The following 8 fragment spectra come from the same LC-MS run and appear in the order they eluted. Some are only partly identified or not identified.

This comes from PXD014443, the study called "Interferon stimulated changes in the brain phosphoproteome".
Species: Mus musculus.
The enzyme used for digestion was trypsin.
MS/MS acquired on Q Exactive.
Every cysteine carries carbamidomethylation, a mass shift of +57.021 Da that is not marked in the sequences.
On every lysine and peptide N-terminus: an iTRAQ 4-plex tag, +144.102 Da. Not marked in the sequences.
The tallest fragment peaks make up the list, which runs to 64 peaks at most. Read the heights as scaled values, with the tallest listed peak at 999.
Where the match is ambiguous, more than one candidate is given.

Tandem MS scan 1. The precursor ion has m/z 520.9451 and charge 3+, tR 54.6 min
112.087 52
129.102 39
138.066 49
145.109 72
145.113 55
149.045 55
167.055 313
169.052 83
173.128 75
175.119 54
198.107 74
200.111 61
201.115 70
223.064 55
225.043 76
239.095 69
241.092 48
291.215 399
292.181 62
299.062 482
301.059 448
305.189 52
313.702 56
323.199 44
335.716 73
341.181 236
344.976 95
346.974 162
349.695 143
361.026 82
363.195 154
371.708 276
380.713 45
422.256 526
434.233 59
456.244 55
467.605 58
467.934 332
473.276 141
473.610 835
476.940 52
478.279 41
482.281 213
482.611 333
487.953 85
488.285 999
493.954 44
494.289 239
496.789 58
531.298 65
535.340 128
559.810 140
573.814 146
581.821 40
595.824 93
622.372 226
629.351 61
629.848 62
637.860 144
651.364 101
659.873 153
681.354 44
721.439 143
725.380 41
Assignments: 291.215 [y1 +K], 422.256 [y2 +M], 535.340 [y3 +I], 622.372 [y4 +S], 721.439 [y5 +V], 496.789 [y7^2 +RD], 531.298 [y8-H3PO4^2], 581.821 [y9-H3PO4^2], 371.708 [b5-H3PO4^2], 488.285 [parent-H3PO4^3], 112.087 [Imm-R-NH3], 145.109 [cleaved tag]
Leading candidate: RTS(+79.97)RDVSIMK
How sure: uncertain
Also possible: RT(+79.97)SRDVSIMK (outside chance); RTSRDVS(+79.97)IMK (outside chance)
Source protein: Glycerophosphodiester phosphodiesterase domain-containing protein 5 (Gdpd5, Q640M6)
Protein's organism: Mus musculus

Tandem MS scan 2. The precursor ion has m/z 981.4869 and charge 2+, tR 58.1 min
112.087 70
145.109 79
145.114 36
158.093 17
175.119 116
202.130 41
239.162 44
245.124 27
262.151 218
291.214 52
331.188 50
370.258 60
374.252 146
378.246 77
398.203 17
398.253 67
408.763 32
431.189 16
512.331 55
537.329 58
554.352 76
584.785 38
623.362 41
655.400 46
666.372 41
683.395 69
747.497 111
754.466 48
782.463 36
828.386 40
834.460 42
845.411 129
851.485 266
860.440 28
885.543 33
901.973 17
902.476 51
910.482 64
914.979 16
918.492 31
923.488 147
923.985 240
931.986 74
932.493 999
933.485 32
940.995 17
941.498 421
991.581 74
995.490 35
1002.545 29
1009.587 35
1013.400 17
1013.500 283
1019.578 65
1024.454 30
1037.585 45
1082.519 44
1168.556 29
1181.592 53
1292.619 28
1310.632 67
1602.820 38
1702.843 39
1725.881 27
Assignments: 175.119 [y1 +R], 262.151 [y2 +S], 845.411 [y8], 1013.500 [y10 +PA], 202.130 [b1 +G], 398.253 [b3 +PV], 554.352 [b4 +R], 683.395 [b5 +E], 782.463 [b6 +V], 158.093 [y1-NH3], 245.124 [y2-NH3], 431.189 [y4-NH3], 828.386 [y8-NH3], 995.490 [y10-H2O], 1082.519 [y11-H3PO4], 1181.592 [y12-H3PO4], 1310.632 [y13-H3PO4], 537.329 [b4-NH3], 666.372 [b5-NH3], 851.485 [b7-H3PO4], 1019.578 [b9-H3PO4], 370.258 [a3], 655.400 [a5], 754.466 [a6], 932.493 [parent-H3PO4^2], 398.203 [internal PATQ], 112.087 [Imm-R-NH3], 145.109 [cleaved tag]
Leading candidate: GPVREVS(+79.97)PAPATQGESR
How sure: secure
Also possible: nothing close
Error: +5.2 ppm
Matched intensity: 57%
Bond coverage: 9 of 16
Source protein: PHD and RING finger domain-containing protein 1 (Phrf1, A6H619)
Protein's organism: Mus musculus
Order not fixed by the main ion series: P2-V3, P8-A9, P10-E15

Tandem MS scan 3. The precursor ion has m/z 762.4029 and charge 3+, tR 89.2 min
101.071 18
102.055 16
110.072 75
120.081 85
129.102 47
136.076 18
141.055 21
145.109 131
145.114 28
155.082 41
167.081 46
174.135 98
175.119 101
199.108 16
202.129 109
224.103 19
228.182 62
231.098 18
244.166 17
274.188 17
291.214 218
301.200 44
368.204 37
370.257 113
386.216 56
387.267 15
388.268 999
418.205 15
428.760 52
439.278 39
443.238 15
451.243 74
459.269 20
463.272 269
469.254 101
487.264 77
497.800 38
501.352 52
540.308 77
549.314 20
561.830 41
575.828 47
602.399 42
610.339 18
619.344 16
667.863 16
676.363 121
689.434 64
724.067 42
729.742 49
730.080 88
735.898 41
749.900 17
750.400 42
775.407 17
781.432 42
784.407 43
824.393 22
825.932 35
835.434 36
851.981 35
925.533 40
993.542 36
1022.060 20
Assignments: 291.214 [y1 +K], 388.268 [y2 +P], 501.352 [y3 +L], 602.399 [y4 +T], 689.434 [y5 +S], 202.129 [b1 +G], 386.216 [b3 +PS], 487.264 [b4 +T], 428.760 [b6^2 +PK], 274.188 [y1-NH3], 370.257 [y2-H2O], 993.542 [y17-H3PO4^2], 368.204 [b3-H2O], 469.254 [b4-H2O], 925.533 [b7-H3PO4], 463.272 [b7-H3PO4^2], 540.308 [b9-H3PO4^2], 575.828 [b10-H3PO4^2], 619.344 [b11-H3PO4^2], 676.363 [b12-H3PO4^2], 749.900 [b13-H3PO4^2], 174.135 [a1], 459.269 [a4], 729.742 [parent-H3PO4^3], 155.082 [internal PG], 199.108 [internal TP], 120.081 [Imm-F], 145.109 [cleaved tag], 730.080 [parent-H3PO4^3 13C]
Leading candidate: GPSTPKS(+79.97)PGASNFSTLPK
How sure: secure
Also possible: nothing close
Error: +1.7 ppm
Matched intensity: 72%
Bond coverage: 9 of 17
Source protein: Ubiquitin carboxyl-terminal hydrolase 15 (Usp15, Q8R5H1)
Protein's organism: Mus musculus
Order not fixed by the main ion series: P2-S3, P5-K6, S7-F13

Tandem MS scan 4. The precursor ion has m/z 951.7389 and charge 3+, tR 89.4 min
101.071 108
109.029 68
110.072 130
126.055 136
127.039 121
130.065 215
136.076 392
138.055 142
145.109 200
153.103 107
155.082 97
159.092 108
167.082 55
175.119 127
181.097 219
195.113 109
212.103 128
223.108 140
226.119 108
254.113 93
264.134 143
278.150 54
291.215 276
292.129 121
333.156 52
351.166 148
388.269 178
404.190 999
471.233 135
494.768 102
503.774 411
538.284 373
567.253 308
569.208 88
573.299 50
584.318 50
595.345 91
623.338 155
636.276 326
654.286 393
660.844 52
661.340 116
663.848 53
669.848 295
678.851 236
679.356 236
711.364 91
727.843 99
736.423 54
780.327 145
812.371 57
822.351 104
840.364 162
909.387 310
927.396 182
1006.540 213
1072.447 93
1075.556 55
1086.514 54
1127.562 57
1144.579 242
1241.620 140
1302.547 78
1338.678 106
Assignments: 291.215 [y1 +K], 1006.540 [y8], 503.774 [y8^2], 727.843 [y12^2], 404.190 [b3 +GSD], 567.253 [b4 +Y], 654.286 [b5 +S], 840.364 [b6 +W], 927.396 [b7 +S], 494.768 [y8-H2O^2], 1075.556 [y9-H3PO4], 538.284 [y9-H3PO4^2], 678.851 [y12-H3PO4^2], 636.276 [b5-H2O], 822.351 [b6-H2O], 909.387 [b7-H2O], 1072.447 [b8-H2O], 812.371 [a6], 195.113 [internal PP], 264.134 [internal YQ-CO], 292.129 [internal YQ], 101.071 [Imm-Q], 136.076 [Imm-Y], 159.092 [Imm-W], 145.109 [cleaved tag], 679.356 [y12-H3PO4^2 13C]
Leading candidate: GSDYSWSYQT(+79.97)PPSS(+79.97)PSSSNSRK
How sure: favoured
Also possible: nothing close

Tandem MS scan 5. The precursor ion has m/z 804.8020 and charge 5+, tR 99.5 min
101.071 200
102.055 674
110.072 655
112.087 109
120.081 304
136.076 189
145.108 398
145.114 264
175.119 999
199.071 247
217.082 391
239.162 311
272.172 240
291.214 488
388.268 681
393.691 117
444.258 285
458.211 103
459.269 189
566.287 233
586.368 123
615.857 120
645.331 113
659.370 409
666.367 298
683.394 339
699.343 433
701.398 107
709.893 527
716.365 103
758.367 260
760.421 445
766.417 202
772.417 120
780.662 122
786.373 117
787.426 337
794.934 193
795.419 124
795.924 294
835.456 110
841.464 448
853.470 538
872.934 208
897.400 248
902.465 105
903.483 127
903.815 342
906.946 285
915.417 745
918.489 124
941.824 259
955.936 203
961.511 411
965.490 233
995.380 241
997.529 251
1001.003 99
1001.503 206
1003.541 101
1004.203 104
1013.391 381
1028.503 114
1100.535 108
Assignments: 175.119 [y1 +R], 683.394 [y6], 615.857 [y10^2], 659.370 [y11^2 +S], 709.893 [y12^2 +T], 760.421 [y13^2 +T], 853.470 [y15^2 +VS], 961.511 [y17^2 +SE], 841.464 [y22^3], 903.483 [y24^3 +AD], 941.824 [y25^3 +D], 444.258 [b3 +LGE], 1013.391 [b8], 666.367 [y6-NH3], 794.934 [y14-H2O^2], 795.419 [y14-NH3^2], 699.343 [b6-H3PO4], 786.373 [b7-H3PO4], 915.417 [b8-H3PO4], 995.380 [b8-H2O], 1028.503 [b9-H3PO4], 955.936 [b16-H2O^2], 1001.003 [b18-H3PO4^2], 199.071 [internal SE-H2O], 217.082 [internal SE], 459.269 [internal ADK], 102.055 [Imm-E], 112.087 [Imm-R-NH3], 145.108 [cleaved tag], 903.815 [y24^3 13C], 1001.503 [b18-H3PO4^2 13C]
Leading candidate: LGEAS(+79.97)DSELADADKASVASEVSTTSSTSKPPTGRR
How sure: probable
Also possible: nothing close
Error: +1.0 ppm
Matched intensity: 58%
Bond coverage: 13 of 34
Source protein: Centrosomal protein of 170 kDa (Cep170, Q6A065)
Protein's organism: Mus musculus
Order not fixed by the main ion series: L1-E3, A4-E8, L9-A10, A12-D13, K14-A18, S19-E20, V21-S22, S26-K29, P30-R34

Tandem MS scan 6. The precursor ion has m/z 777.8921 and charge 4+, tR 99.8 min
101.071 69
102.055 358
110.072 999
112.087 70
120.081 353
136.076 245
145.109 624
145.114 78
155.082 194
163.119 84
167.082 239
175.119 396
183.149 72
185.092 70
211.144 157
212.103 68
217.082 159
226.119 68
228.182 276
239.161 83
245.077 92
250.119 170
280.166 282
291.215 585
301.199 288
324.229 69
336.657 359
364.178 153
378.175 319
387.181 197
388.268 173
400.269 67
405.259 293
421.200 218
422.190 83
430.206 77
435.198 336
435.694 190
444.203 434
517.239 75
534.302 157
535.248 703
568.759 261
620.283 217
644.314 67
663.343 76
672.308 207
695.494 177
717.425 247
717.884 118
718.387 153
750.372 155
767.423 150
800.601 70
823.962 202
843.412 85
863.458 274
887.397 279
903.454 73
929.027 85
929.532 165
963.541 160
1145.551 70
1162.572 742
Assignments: 291.215 [y1 +K], 405.259 [y2 +N], 534.302 [y3 +E], 663.343 [y4 +E], 750.372 [y5 +S], 863.458 [y6 +L], 1162.572 [y9 +PSD], 717.884 [y10^2 +K], 767.423 [y11^2 +V], 823.962 [y12^2 +L], 929.027 [y14^2 +PL], 535.248 [b4], 672.308 [b5 +H], 336.657 [b5^2], 387.181 [b6^2 +T], 887.397 [b7 +N], 444.203 [b7^2], 1145.551 [y9-NH3], 963.541 [y15-H3PO4^2], 517.239 [b4-H2O], 378.175 [b6-H2O^2], 435.198 [b7-H2O^2], 435.694 [b7-NH3^2], 644.314 [a5], 167.082 [internal PS-H2O], 183.149 [internal PL-CO], 185.092 [internal PS], 211.144 [internal PL], 212.103 [internal NP], 217.082 [internal SE], 324.229 [internal PLL], 695.494 [internal PLLVK], 102.055 [Imm-E], 110.072 [Imm-H], 145.109 [cleaved tag], 718.387 [y10^2 13C], 929.532 [y14^2 13C]
Leading candidate: TSSDHTNPTS(+79.97)PLLVKPSDLSEENK
How sure: probable
Also possible: nothing close
Error: +0.1 ppm
Matched intensity: 68%
Bond coverage: 15 of 23
Source protein: RalBP1-associated Eps domain-containing protein 1 (Reps1, O54916)
Protein's organism: Mus musculus
Order not fixed by the main ion series: T1-D4, P8-S10, P11-L12, P16-D18

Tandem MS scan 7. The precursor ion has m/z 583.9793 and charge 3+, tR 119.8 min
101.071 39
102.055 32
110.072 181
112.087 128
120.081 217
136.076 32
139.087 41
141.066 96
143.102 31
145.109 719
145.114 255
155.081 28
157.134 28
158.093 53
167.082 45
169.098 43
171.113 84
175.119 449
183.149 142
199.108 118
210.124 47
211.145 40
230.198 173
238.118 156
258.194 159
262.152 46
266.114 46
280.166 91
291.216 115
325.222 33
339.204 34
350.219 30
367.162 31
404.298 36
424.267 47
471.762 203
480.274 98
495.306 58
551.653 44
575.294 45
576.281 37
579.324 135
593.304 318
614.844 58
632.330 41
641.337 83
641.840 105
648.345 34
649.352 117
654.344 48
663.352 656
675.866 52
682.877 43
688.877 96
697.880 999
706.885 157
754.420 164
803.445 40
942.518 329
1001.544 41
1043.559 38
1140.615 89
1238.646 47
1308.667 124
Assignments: 175.119 [y1 +R], 262.152 [y2 +S], 593.304 [y5 +PSF], 480.274 [y8^2 +PLR], 614.844 [y11^2 +APT], 258.194 [b1 +L], 158.093 [y1-NH3], 575.294 [y5-H2O], 576.281 [y5-NH3], 942.518 [y8-NH3], 471.762 [y8-NH3^2], 1043.559 [y9-NH3], 649.352 [y12-H3PO4^2], 697.880 [y13-H3PO4^2], 424.267 [b3-H3PO4], 495.306 [b4-H3PO4], 230.198 [a1], 169.098 [internal AP], 171.113 [internal PT-CO], 183.149 [internal PL-CO], 199.108 [internal PT], 211.145 [internal PL], 112.087 [Imm-R-NH3], 120.081 [Imm-F], 145.109 [cleaved tag]
Leading candidate: LPS(+79.97)APTPLRPSFSR
How sure: secure
Also possible: nothing close
Error: +3.7 ppm
Matched intensity: 58%
Bond coverage: 6 of 13
Source protein: Caskin-2 (Caskin2, Q8VHK1)
Protein's organism: Mus musculus
Order not fixed by the main ion series: P2-S3, A4-T6, P7-R9, P10-F12

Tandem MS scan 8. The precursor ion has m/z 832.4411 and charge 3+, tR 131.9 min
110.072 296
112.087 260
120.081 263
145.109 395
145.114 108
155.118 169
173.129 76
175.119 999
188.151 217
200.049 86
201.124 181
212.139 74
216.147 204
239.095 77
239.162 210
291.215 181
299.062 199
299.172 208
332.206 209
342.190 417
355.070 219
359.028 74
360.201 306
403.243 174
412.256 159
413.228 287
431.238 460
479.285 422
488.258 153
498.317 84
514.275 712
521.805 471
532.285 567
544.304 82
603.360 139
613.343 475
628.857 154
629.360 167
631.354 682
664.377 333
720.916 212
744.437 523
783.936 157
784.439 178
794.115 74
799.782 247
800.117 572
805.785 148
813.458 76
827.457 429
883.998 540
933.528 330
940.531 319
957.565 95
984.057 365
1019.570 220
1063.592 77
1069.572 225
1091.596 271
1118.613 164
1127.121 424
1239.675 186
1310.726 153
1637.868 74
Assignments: 175.119 [y1 +R], 957.565 [y9], 479.285 [y9^2], 628.857 [y12^2 +GLE], 664.377 [y13^2 +A], 720.916 [y14^2 +I], 216.147 [b1 +A], 360.201 [b3 +GS], 431.238 [b4 +A], 532.285 [b5 +T], 631.354 [b6 +V], 744.437 [b7 +L], 498.317 [y4-NH3], 940.531 [y9-NH3], 1069.572 [y10-NH3], 1239.675 [y12-NH3], 1310.726 [y13-NH3], 783.936 [y16-H3PO4^2], 827.457 [y17-H3PO4^2], 883.998 [y18-H3PO4^2], 933.528 [y19-H3PO4^2], 984.057 [y20-H3PO4^2], 1019.570 [y21-H3PO4^2], 1091.596 [y23-H3PO4^2], 342.190 [b3-H2O], 413.228 [b4-H2O], 514.275 [b5-H2O], 613.343 [b6-H2O], 813.458 [b8-H2O], 188.151 [a1], 332.206 [a3], 403.243 [a4], 603.360 [a6], 799.782 [parent-H3PO4^3], 173.129 [internal TV-CO], 201.124 [internal TV], 112.087 [Imm-R-NH3], 145.109 [cleaved tag], 629.360 [y12^2 13C], 784.439 [y16-H3PO4^2 13C], 800.117 [parent-H3PO4^3 13C]
Leading candidate: AGSATVLSGS(+79.97)IAGLEGGSQLALRR
How sure: probable
Also possible: AGSATVLS(+79.97)GSIAGLEGGSQLALRR (outside chance)
Error: -0.5 ppm
Matched intensity: 77%
Bond coverage: 11 of 23
Source protein: Unconventional myosin-XVIIIa (Myo18a, Q9JMH9)
Protein's organism: Mus musculus
Order not fixed by the main ion series: G2-S3, S8-S10, G13-E15, G16-R23